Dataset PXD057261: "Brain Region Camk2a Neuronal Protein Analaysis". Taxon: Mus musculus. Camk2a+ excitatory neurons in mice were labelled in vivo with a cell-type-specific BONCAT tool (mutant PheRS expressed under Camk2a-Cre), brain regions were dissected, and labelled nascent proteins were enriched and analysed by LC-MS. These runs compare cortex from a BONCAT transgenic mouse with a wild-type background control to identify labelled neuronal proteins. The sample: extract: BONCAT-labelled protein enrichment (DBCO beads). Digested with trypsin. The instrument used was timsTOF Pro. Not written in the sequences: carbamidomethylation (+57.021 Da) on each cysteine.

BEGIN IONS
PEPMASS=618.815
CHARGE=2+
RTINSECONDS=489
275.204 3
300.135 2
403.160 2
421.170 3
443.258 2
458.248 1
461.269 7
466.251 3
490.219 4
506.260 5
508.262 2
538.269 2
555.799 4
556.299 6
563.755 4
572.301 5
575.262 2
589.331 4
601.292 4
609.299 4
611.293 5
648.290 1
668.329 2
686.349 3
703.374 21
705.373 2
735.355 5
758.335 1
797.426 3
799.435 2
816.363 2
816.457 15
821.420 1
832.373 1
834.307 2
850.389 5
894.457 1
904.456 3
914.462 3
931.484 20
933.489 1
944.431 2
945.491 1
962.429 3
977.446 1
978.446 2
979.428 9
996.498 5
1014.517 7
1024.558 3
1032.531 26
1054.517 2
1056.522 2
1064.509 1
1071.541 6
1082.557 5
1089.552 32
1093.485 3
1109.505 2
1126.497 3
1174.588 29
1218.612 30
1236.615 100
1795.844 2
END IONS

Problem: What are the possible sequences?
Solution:
#1 FGTDLNQGEKK	0.99

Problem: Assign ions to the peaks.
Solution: 275.20: y2; 403.16: b4-H2O; 421.17: b4; 443.26: y4-H2O; 461.27: y4; 466.25: y8++; 508.26: y9-NH3++; 572.30: y5-NH3; 589.33: y5; 648.29: b6; 686.35: y6-NH3; 703.37: y6; 758.34: b7-H2O; 799.44: y7-NH3; 816.36: b8-NH3; 816.46: y7; 914.46: y8-NH3; 931.48: y8; 962.43: b9; 1014.52: y9-H2O; 1032.53: y9; 1071.54: y10-H2O; 1089.55: y10; 1236.62: precursor

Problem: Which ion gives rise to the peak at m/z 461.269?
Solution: It is y4 at m/z 461.269: the last 4 residues (GEKK), charge 1+.